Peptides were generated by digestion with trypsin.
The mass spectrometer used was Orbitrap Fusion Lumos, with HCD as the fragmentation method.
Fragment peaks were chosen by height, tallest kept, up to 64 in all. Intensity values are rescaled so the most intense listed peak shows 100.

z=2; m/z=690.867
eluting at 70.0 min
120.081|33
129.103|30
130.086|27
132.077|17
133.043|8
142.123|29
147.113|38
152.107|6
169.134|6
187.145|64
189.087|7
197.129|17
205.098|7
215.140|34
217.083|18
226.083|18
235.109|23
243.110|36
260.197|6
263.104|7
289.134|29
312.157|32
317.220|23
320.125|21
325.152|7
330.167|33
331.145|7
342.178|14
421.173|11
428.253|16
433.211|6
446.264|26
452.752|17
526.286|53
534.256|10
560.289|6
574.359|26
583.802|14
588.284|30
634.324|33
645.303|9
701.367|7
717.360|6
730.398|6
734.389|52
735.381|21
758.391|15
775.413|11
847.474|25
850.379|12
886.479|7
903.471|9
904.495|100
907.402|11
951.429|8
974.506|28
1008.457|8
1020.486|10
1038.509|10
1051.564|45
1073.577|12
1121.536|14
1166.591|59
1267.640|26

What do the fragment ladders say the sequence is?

The neutral mass of the precursor (m/z 690.867, 2+) is 1379.719 Da.

From a start of water plus a proton (19.018), the y ions read from the C-terminal end:
y1 147.113: +128.095 = K
y2 260.197: +113.084 = L/I
y3 317.220: +57.023 = G
y4 446.264: +129.044 = E
y5 574.359: +128.095 = K
y6 734.389: +160.030 = C(+57.02)
y7 847.474: +113.085 = L/I
y8 904.495: +57.021 = G
y9 1051.564: +147.069 = F
y10 1166.591: +115.027 = D
y11 1267.640: +101.049 = T
The whole peptide (MH+) lies 113.09 above the last y ion, matching L/I

b-ion series, N-terminus onward, starting at 1.007 (a proton):
b2 215.140: +214.133 = a mass that would fit L/I + T
b3 330.167: +115.027 = D
b5 534.256: +204.089 = a mass that would fit F + G
b ion 1121.536: +587.280 = residues not identified by this step
Interval from the last b ion to the full peptide (MH+ less H2O): 241.18 = a mass that would fit K + L/I

Result: ITDFGLC[Carbamidomethyl]KEGIK, 1379.712 Da (calculated). These steps cannot tell L from I.

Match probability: 0.99
Assignments:
| m/z | ion |
|---|---|
| 147.113 | y1 +K |
| 260.197 | y2 +I |
| 317.220 | y3 +G |
| 446.264 | y4 +E |
| 574.359 | y5 +K |
| 734.389 | y6 +C[Carbamidomethyl] |
| 847.474 | y7 +L |
| 904.495 | y8 +G |
| 452.752 | y8++ |
| 1051.564 | y9 +F |
| 526.286 | y9++ |
| 1166.591 | y10 +D |
| 583.802 | y10++ |
| 1267.640 | y11 +T |
| 634.324 | y11++ |
| 215.140 | b2 +IT |
| 330.167 | b3 +D |
| 534.256 | b5 +FG |
| 1121.536 | b10 |
| 129.103 | y1-H2O |
| 130.086 | y1-NH3 |
| 428.253 | y4-H2O |
| 717.360 | y6-NH3 |
| 886.479 | y8-H2O |
| 197.129 | b2-H2O |
| 312.157 | b3-H2O |
| 187.145 | a2 |
| 189.087 | internal TD-CO |
| 205.098 | internal FG |
| 217.083 | internal TD |
| 235.109 | internal DF-CO |
| 263.104 | internal DF |
| 289.134 | internal C[Carbamidomethyl]K |
| 320.125 | internal DFG |
| 331.145 | internal GLC[Carbamidomethyl] |
| 421.173 | internal TDFG |
| 433.211 | internal DFGL |
| 120.081 | F immonium |
| 133.043 | C(cam) immonium |